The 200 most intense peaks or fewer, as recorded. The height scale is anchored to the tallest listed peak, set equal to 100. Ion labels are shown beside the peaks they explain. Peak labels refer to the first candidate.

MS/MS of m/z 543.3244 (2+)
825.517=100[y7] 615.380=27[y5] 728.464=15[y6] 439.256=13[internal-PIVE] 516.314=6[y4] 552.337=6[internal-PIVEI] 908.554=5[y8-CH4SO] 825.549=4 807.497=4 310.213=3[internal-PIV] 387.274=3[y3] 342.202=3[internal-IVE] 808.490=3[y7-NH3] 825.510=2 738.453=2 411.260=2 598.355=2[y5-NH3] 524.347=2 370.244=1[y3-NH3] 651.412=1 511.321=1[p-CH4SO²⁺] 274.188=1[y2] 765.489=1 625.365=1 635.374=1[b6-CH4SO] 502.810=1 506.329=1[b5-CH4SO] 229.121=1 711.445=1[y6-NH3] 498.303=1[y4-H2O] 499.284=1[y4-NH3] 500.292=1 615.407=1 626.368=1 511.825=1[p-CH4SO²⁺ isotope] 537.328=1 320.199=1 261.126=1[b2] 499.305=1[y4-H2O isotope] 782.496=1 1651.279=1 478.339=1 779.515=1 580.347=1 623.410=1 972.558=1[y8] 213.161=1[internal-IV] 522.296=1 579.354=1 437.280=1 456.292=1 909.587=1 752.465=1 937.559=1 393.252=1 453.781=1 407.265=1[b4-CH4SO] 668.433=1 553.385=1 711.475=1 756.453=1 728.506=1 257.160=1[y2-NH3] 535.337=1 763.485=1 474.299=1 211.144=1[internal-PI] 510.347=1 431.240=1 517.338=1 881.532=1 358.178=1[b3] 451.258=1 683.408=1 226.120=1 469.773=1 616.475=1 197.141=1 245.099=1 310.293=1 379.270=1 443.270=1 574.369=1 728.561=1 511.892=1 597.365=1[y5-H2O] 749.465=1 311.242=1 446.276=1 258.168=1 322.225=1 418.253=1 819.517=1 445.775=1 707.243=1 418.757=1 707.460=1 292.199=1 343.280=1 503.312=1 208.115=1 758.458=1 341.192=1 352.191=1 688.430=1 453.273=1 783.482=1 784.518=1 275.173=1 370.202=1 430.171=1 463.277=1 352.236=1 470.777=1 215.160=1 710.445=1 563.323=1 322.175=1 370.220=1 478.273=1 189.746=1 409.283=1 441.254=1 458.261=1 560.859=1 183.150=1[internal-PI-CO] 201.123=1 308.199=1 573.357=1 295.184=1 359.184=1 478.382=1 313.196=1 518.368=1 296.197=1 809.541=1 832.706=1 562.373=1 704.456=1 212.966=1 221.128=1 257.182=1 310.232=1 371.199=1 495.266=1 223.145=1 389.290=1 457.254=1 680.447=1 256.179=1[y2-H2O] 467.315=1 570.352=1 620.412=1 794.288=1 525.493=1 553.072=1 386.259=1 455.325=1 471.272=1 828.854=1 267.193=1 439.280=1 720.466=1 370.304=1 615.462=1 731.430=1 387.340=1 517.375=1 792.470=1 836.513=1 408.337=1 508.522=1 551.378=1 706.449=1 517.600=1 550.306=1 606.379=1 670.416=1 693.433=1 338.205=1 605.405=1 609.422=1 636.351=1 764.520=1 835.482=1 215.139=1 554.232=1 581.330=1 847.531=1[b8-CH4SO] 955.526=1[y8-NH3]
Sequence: LM(+15.99)PIVEIVR (confidence 0.99)
Molecular formula: C49H88N12O13S
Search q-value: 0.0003
Measured neutral mass: 1084.634 Da

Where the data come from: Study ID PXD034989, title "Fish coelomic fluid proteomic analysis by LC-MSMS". Protease for the digest: trypsin. The spectra were recorded on timsTOF Pro.